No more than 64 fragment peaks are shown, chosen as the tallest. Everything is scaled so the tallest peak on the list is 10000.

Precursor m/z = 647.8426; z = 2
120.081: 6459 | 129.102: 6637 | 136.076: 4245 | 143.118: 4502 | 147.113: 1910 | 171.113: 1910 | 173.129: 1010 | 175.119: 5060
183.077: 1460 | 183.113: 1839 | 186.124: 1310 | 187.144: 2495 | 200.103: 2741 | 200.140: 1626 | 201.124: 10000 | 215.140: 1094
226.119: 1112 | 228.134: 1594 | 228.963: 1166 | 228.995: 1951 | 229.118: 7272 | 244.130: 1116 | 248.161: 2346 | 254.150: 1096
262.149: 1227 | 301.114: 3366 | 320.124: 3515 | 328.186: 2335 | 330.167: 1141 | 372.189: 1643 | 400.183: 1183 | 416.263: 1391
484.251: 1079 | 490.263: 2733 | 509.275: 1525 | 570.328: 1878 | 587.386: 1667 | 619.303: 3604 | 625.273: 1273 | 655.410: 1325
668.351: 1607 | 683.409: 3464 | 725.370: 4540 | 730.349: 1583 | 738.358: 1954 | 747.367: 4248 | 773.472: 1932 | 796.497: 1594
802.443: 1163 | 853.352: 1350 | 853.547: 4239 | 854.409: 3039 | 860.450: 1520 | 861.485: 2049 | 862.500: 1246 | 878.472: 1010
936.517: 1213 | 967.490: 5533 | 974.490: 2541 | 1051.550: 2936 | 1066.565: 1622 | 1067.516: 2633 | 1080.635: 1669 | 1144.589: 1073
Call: DLVLEGHDQLR - 0.99
Formula: C55H91N17O19
Theoretical neutral mass: 1293.6677 Da
Precursor mass error: +2.3 ppm
Neutral mass: 1293.671 Da
Peak identities: 175.119 -> y1+; 201.124 -> a2+; 229.118 -> b2+; 328.186 -> b3+; 416.263 -> y3+; 484.251 -> y8++; 668.351 -> y5+; 725.370 -> y6+; 854.409 -> y7+; 967.490 -> y8+; 1066.565 -> y9+

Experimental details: Sample conditions: organism: Metallosphaera javensis; material: whole cells; treatment: none (host monoculture). Digestion of the proteins employed trypsin. Note that the data were acquired on Orbitrap Exploris 480 with HCD fragmentation.